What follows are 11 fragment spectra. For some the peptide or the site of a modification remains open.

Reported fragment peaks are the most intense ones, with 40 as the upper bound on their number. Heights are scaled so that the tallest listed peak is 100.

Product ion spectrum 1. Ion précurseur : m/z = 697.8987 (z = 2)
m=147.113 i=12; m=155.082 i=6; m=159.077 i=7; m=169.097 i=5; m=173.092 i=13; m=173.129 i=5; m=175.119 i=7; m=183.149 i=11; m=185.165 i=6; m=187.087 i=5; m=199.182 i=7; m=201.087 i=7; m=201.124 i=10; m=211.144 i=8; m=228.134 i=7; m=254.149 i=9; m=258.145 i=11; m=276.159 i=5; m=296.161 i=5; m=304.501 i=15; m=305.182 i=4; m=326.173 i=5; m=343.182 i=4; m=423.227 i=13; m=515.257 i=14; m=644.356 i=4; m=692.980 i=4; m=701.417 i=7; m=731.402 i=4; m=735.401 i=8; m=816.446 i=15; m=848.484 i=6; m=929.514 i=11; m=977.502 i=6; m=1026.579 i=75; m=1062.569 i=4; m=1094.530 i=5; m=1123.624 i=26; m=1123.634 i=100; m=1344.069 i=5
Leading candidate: ASLPPLDLQALEK
Probability correct: 0.99
Fragment annotation:
y10+ 1123.63
y9+ 1026.58
y7+ 816.45
internal-PPLD 423.23
y1+ 147.11
internal-LP-CO 183.15
y8+ 929.51
y2-H2O+ 258.15
internal-SL 201.12
b3-H2O+ 254.15
internal-LP 211.14
y6+ 701.42
b2+ 159.08
y2+ 276.16
internal-PLD 326.17
internal-SL-CO 173.13

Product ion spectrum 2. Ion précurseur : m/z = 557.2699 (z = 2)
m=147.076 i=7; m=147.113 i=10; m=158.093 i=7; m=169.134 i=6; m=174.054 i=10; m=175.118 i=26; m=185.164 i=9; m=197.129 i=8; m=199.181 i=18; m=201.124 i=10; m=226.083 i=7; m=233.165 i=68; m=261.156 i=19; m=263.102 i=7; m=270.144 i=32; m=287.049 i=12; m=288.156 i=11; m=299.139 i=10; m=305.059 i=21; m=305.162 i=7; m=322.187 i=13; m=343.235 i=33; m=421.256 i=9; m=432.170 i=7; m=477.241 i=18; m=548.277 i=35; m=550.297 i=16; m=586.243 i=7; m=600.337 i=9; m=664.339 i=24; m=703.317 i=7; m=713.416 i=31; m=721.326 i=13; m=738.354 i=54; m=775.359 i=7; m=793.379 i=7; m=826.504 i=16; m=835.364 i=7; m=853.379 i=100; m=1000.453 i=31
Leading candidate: LFDW(kyn)ANTSR
Probability correct: 0.90
Fragment annotation:
y7+ 853.38
a2+ 233.17
y6+ 738.35
y5+ 548.28
y8+ 1000.45
y1+ 175.12
b2+ 261.16
y4+ 477.24
y6-NH3+ 721.33
b7-NH3+ 835.36
internal-FD 263.10
y1-NH3+ 158.09

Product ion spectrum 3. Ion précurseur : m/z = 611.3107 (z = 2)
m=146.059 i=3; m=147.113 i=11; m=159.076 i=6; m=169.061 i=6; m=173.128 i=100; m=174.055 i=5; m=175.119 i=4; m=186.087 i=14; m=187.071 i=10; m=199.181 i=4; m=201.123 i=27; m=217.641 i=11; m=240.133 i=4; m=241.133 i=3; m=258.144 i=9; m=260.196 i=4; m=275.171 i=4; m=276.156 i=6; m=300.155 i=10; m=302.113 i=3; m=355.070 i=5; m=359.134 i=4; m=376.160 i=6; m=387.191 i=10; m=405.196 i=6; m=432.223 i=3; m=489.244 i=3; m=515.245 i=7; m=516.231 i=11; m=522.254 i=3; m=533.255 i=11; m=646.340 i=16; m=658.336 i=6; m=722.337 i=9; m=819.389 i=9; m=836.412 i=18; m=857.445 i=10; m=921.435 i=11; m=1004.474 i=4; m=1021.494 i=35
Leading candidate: SLGQW(kyn)LQEEK
Probability correct: 0.90
Fragment annotation:
a2+ 173.13
y8+ 1021.49
b2+ 201.12
y6+ 836.41
y5+ 646.34
internal-GQ 186.09
y4-NH3+ 516.23
y4+ 533.26
y1+ 147.11
y3-H2O+ 387.19
b3+ 258.14
y6-NH3+ 819.39
y4-H2O+ 515.25
internal-GQW(kyn) 376.16
y2+ 276.16
y3+ 405.20
y8-NH3+ 1004.47
b3-H2O+ 240.13
internal-QW(kyn)L 432.22
internal-LGQW(kyn) 489.24

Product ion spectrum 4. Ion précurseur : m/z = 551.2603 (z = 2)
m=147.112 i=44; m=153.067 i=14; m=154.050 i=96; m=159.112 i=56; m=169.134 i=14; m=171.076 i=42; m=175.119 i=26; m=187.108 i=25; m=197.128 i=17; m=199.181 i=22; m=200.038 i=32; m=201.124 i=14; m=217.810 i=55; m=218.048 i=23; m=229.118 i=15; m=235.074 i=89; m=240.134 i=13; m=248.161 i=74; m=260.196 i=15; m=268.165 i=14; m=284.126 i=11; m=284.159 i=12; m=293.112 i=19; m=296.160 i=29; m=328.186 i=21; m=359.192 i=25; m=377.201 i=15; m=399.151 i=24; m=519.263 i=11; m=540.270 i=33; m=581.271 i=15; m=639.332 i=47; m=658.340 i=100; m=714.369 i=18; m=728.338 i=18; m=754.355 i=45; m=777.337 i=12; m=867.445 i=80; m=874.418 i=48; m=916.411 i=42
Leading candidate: SM(ox)LDVYETK
Probability correct: 0.99
Fragment annotation:
b2+ 235.07
y7+ 867.45
y2+ 248.16
y5+ 639.33
y6+ 754.36
y1+ 147.11
b2-CH4SO+ 171.08
y4+ 540.27
y3-H2O+ 359.19
internal-LDV 328.19
y3+ 377.20
b3-CH4SO+ 284.16
precursor-CH4SO++ 519.26

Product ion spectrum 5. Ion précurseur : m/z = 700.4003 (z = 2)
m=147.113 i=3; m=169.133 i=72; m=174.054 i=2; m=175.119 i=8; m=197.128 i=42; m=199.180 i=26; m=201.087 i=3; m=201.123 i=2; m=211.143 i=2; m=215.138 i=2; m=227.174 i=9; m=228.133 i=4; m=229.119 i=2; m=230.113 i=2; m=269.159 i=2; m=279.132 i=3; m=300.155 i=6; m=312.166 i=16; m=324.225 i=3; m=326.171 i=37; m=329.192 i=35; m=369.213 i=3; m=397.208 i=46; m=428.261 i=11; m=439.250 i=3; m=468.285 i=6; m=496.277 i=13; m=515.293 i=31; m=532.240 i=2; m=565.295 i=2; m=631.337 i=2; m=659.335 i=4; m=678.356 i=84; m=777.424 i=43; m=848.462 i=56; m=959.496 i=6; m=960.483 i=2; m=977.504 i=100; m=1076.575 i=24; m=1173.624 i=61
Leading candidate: LLPVEAVYSVPGR
Probability correct: 0.99
Fragment annotation:
y9+ 977.50
y6+ 678.36
internal-PV-CO 169.13
y11+ 1173.62
y8+ 848.46
internal-PVEA 397.21
y7+ 777.42
internal-PV 197.13
internal-PVE 326.17
y3+ 329.19
y5+ 515.29
a2+ 199.18
y10+ 1076.58
y3-NH3+ 312.17
internal-PVEAV 496.28
y4+ 428.26
b2+ 227.17
y1+ 175.12
internal-VEA 300.16
y9-H2O+ 959.50
internal-PVEAVY 659.34
internal-EA 201.09
b3+ 324.23
internal-VE-CO 201.12
y9-NH3+ 960.48
internal-VE 229.12
internal-LP 211.14

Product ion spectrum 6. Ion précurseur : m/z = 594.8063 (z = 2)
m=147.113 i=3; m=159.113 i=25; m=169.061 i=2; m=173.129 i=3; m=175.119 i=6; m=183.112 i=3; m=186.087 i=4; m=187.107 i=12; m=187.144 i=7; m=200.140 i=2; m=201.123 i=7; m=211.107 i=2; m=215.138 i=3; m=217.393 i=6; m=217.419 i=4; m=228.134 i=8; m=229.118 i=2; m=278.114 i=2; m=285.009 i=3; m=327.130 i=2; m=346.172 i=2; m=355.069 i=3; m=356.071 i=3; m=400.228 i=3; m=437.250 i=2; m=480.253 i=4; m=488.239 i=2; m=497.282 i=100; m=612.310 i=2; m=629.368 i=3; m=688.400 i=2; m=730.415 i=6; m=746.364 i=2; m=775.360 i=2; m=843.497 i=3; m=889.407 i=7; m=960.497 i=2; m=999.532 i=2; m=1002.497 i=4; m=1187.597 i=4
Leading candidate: SVLNYDPPQR
Probability correct: 0.99
Fragment annotation:
y4+ 497.28
a2+ 159.11
b2+ 187.11
internal-LN 228.13
y7+ 889.41
y1+ 175.12
y4-NH3+ 480.25
y8+ 1002.50
y3+ 400.23
internal-LN-CO 200.14
internal-NY 278.11
y5+ 612.31

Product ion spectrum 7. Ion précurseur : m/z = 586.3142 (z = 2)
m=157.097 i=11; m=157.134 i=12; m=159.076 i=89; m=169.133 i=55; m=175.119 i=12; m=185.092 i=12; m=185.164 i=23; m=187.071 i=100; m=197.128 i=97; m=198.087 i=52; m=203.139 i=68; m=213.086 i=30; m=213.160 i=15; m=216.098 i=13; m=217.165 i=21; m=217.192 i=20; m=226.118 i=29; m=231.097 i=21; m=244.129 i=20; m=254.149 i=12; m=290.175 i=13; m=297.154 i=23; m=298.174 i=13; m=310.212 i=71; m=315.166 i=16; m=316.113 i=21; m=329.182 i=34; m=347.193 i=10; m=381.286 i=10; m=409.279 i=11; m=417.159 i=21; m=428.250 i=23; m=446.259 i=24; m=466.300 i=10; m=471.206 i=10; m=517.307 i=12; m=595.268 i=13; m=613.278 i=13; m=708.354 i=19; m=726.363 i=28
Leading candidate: GEETPVIVGSAL
Probability correct: 0.99
Fragment annotation:
b2+ 187.07
internal-PV 197.13
a2+ 159.08
internal-PVI 310.21
y2+ 203.14
internal-PV-CO 169.13
internal-GSA-H2O 198.09
y4-H2O+ 329.18
internal-ET-H2O 213.09
internal-VGS-H2O 226.12
b7+ 726.36
y5+ 446.26
internal-VI-CO 185.16
y5-H2O+ 428.25
internal-ET 231.10
b4+ 417.16
b3+ 316.11
internal-VGS 244.13
b7-H2O+ 708.35
internal-VGSA 315.17
internal-VI 213.16
b6-H2O+ 595.27
internal-TPV 298.17
b6+ 613.28
internal-GSA 216.10
y3+ 290.18
internal-PVIV 409.28
internal-VG 157.10
internal-PVIVG 466.30
y4+ 347.19

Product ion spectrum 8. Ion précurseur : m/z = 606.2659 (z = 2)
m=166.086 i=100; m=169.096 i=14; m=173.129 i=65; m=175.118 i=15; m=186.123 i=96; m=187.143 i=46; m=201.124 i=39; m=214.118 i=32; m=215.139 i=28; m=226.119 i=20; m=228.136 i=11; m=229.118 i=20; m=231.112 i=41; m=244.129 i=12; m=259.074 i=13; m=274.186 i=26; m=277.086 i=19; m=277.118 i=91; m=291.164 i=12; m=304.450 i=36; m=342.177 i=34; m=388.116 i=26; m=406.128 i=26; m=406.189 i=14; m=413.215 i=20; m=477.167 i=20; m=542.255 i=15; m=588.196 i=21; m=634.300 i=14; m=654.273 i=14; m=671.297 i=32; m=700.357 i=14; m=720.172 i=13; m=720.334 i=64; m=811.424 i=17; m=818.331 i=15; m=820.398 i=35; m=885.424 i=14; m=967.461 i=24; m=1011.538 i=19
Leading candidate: NVQAEEM(ox)VEF
Probability correct: 0.99
Fragment annotation:
y1+ 166.09
a2+ 186.12
y2-H2O+ 277.12
b3+ 342.18
b2+ 214.12
b6+ 671.30
internal-EEM(ox)-H2O 388.12
internal-EEM(ox) 406.13
b4+ 413.22
internal-AEEM(ox) 477.17
b7+ 818.33
b5+ 542.26
b6-NH3+ 654.27

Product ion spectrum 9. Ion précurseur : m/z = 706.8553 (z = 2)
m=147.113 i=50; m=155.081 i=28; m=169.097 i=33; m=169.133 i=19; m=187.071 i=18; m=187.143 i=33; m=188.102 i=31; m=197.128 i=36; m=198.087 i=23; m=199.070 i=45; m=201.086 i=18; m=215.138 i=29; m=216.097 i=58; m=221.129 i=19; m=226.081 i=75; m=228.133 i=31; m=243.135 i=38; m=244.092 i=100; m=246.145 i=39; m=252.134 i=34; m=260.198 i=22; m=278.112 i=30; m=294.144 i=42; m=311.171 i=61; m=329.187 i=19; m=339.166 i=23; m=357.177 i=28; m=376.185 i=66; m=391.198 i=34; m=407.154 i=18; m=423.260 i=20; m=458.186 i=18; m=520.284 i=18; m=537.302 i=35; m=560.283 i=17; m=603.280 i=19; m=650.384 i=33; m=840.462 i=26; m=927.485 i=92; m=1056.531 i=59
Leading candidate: ENLESW(kyn)LNYLK
Probability correct: 0.90
Fragment annotation:
b2+ 244.09
y7+ 927.49
b2-H2O+ 226.08
y8+ 1056.53
a2+ 216.10
y1+ 147.11
internal-LE 243.14
y4+ 537.30
internal-SW(kyn)L 391.20
y5+ 650.38
internal-NL 228.13
internal-SW(kyn) 278.11
internal-LE-CO 215.14
b3+ 357.18
y6+ 840.46
b3-H2O+ 339.17
y2+ 260.20
y3+ 423.26
a3+ 329.19
internal-ESW(kyn) 407.15
y4-NH3+ 520.28

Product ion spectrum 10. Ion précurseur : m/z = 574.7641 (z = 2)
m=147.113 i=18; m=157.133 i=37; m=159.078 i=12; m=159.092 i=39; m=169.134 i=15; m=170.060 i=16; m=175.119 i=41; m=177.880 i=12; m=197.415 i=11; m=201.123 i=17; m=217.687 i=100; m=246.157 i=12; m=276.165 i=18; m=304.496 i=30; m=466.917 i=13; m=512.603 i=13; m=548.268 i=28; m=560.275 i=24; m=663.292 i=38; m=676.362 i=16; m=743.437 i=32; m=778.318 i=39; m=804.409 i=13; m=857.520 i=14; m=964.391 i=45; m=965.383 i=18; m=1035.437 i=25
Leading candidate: IAWDDE(me)ETR
Probability correct: 0.45
Runners-up: IAWDDEE(me)TR 0.45
Fragment annotation, taking the likeliest candidate:
y7+ 964.39
y1+ 175.12
y6+ 778.32
Imm-W 159.09
y5+ 663.29
a2+ 157.13
y4+ 548.27
y8+ 1035.44
y2+ 276.17

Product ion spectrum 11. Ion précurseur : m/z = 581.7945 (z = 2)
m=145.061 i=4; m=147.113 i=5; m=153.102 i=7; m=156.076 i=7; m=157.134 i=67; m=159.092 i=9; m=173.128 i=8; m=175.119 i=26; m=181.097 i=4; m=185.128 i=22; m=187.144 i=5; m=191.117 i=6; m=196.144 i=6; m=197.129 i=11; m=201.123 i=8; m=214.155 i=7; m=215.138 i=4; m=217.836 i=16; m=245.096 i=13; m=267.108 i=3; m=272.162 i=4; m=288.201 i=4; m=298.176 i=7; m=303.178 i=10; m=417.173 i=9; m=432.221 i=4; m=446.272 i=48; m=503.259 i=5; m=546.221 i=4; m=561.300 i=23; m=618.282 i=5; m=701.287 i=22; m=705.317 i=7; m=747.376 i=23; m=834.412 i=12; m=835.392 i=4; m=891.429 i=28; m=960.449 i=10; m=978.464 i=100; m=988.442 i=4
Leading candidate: ALSGSWDGTLR
Probability correct: 0.99
Fragment annotation:
y9+ 978.46
a2+ 157.13
y4+ 446.27
y8+ 891.43
y1+ 175.12
y6+ 747.38
y5+ 561.30
b2+ 185.13
y7+ 834.41
internal-TL-H2O 197.13
y9-H2O+ 960.45
Imm-W 159.09
internal-LS 201.12
internal-LS-CO 173.13
internal-TL-CO 187.14
internal-TL 215.14
y2+ 288.20
b3+ 272.16
internal-SG 145.06

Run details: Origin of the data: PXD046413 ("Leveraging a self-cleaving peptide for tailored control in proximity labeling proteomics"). Sample: Homo sapiens. enzyme=trypsin. Note that the instrument was Q Exactive HF. Fragment m/z values are singly charged equivalents where a charge could be assigned, and as recorded otherwise.